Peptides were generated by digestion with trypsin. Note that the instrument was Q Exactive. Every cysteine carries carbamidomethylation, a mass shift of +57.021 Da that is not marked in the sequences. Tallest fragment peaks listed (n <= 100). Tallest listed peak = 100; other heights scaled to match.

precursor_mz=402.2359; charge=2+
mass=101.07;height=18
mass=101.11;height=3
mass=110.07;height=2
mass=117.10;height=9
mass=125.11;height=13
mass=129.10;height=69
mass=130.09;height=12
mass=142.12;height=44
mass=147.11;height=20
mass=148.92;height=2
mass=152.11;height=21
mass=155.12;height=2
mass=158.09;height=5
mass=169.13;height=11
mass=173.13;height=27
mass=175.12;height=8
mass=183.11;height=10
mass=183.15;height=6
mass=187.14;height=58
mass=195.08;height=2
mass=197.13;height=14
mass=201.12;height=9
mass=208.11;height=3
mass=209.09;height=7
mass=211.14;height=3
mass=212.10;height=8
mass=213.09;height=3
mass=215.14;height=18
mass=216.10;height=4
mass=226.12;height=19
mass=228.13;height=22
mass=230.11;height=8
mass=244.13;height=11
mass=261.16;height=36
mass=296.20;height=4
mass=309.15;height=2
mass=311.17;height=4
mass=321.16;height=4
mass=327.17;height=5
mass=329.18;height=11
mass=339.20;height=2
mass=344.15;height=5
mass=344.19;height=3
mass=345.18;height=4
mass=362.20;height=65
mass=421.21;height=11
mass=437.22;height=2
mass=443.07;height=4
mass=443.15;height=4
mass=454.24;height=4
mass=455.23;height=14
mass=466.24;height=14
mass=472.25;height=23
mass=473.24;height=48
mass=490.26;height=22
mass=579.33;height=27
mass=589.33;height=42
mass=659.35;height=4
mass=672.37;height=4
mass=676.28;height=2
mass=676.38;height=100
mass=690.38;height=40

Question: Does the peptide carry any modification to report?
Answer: None to report.

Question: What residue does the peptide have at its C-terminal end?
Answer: That is lysine (K).

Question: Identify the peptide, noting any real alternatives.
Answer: LTVQTNK - near certain, 99%

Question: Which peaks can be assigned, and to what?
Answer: 101.07 -> imm. Q, 101.11 -> imm. K, 129.10 -> y1-H2O, 130.09 -> y1-NH3, 147.11 -> y1, 173.13 -> int(TV-CO), 183.11 -> int(TV-H2O), 187.14 -> a2, 197.13 -> b2-H2O, 201.12 -> int(TV), 212.10 -> int(QT-H2O), 215.14 -> b2, 216.10 -> int(TN), 228.13 -> int(VQ), 230.11 -> int(QT), 244.13 -> y2-NH3, 261.16 -> y2, 296.20 -> b3-H2O, 311.17 -> int(TVQ-H2O), 329.18 -> int(TVQ), 344.19 -> y3-H2O, 345.18 -> y3-NH3, 362.20 -> y3, 472.25 -> y4-H2O, 473.24 -> y4-NH3, 490.26 -> y4, 589.33 -> y5, 672.37 -> y6-H2O, 690.38 -> y6

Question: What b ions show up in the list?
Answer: b2.

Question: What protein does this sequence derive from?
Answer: BIG2 domain-containing protein (HMPREF9195_00010, A0AA87TFW0, Treponema medium), residues 443 to 449.

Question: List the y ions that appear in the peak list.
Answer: y1, y2, y3, y4, y5 and y6.